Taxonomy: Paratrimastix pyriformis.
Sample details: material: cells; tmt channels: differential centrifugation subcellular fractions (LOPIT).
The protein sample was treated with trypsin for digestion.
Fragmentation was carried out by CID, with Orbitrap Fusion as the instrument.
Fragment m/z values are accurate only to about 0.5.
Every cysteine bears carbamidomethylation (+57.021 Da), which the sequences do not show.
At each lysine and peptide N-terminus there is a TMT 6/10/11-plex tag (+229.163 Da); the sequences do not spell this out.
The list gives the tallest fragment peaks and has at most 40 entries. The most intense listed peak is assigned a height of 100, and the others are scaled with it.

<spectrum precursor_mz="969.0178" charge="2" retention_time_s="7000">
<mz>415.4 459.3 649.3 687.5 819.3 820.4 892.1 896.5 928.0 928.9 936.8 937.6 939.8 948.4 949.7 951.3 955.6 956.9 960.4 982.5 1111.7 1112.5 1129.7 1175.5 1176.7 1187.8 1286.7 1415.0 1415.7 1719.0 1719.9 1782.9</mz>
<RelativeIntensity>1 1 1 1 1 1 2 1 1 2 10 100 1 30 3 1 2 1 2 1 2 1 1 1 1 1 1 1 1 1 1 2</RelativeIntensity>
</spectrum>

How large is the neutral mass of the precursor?
The expression (m/z − 1.00728) × 2 evaluates to 1936.021 Da.

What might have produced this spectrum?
{"GQFSLGYGFVEM(ox)K": "secure"}

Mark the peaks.
- b7, 982.5
- y6-H2O, 937.6

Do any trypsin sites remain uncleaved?
There are none.

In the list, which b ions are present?
b7.